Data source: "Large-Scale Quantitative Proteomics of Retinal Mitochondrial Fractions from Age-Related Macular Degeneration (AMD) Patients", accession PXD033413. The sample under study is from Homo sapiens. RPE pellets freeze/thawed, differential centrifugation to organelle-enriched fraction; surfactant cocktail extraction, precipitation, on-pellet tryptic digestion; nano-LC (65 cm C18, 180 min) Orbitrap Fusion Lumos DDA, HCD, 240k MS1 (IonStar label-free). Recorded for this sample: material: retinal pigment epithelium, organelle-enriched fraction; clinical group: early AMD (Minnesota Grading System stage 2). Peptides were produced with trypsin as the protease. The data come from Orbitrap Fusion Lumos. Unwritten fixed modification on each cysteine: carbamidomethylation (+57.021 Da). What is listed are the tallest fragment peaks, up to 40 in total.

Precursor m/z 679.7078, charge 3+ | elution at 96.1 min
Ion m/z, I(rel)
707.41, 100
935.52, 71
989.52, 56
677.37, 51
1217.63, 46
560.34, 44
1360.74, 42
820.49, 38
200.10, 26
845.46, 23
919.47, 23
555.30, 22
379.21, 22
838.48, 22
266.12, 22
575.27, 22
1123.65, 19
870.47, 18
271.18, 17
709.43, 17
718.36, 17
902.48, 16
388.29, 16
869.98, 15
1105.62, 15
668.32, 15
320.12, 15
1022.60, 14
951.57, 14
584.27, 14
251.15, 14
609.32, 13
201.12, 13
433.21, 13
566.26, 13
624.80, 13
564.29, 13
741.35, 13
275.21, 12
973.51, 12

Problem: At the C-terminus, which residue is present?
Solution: Lysine, i.e. K.

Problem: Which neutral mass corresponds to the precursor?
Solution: First m/z − 1.00728, then × 3: 2036.102 Da.

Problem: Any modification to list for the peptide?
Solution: The answer is no.

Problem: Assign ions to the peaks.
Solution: [(275.21, "y2 +KK"), (388.29, "y3 +L"), (560.34, "y5 +GD"), (707.41, "y6 +F"), (820.49, "y7 +I"), (935.52, "y8 +D"), (1105.62, "y10 +GL"), (1360.74, "y13 +PAS"), (869.98, "y17++"), (200.10, "b3 +AGA"), (564.29, "b7"), (677.37, "b8 +L"), (845.46, "b10 +PA"), (989.52, "b12 +SG"), (1217.63, "b14 +LD"), (609.32, "b14++"), (251.15, "int. HL"), (266.12, "int. GAH"), (320.12, "int. FGD"), (379.21, "int. GAHL"), (433.21, "int. DIFG"), (870.47, "y17++ isotope")]

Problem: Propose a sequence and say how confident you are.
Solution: AGAVGAHLPASGLDIFGDLKK
Match confidence: very high, 99%
Could also be: none